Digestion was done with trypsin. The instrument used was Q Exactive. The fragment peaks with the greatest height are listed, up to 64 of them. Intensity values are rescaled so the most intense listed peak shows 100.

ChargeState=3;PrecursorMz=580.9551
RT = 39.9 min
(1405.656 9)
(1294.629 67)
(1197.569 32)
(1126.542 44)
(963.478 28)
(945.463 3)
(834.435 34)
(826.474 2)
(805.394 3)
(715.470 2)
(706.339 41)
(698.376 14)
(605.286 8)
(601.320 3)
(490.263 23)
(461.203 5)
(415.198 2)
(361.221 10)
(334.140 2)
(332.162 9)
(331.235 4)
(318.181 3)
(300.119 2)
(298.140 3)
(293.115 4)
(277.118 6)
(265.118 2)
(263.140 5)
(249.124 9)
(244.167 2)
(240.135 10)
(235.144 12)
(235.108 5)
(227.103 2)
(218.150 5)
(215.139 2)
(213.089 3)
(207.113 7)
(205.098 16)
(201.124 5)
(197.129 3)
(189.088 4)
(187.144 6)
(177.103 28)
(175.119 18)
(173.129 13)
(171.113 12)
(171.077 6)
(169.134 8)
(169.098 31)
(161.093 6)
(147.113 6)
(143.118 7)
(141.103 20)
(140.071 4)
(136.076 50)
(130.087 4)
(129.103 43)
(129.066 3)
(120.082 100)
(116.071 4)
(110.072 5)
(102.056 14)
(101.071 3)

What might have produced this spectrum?
LGFEPAYEKTDESVR
Assignment confidence: 0.99

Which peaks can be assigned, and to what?
175.12 [y1 +R] | 361.22 [y3 +SV] | 490.26 [y4 +E] | 605.29 [y5 +D] | 706.34 [y6 +T] | 834.44 [y7 +K] | 963.48 [y8 +E] | 1126.54 [y9 +Y] | 1197.57 [y10 +A] | 1294.63 [y11 +P] | 171.11 [b2 +LG] | 318.18 [b3 +F] | 945.46 [y8-H2O] | 1405.66 [y12-H2O] | 143.12 [a2] | 141.10 [internal PA-CO] | 169.10 [internal PA] | 177.10 [internal GF-CO] | 205.10 [internal GF] | 207.11 [internal AY-CO] | 227.10 [internal EP] | 235.11 [internal AY] | 249.12 [internal FE-CO] | 265.12 [internal YE-CO] | 277.12 [internal FE] | 293.12 [internal YE] | 298.14 [internal EPA] | 332.16 [internal PAY] | 334.14 [internal GFE] | 461.20 [internal EPAY] | 102.06 [imm. E] | 120.08 [imm. F] | 136.08 [imm. Y]

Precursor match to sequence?
Error +3.9 ppm vs. calculated m/z 580.9528.

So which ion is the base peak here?
The peak at m/z 120.082 is the ion imm. F, which here means the immonium ion of phenylalanine.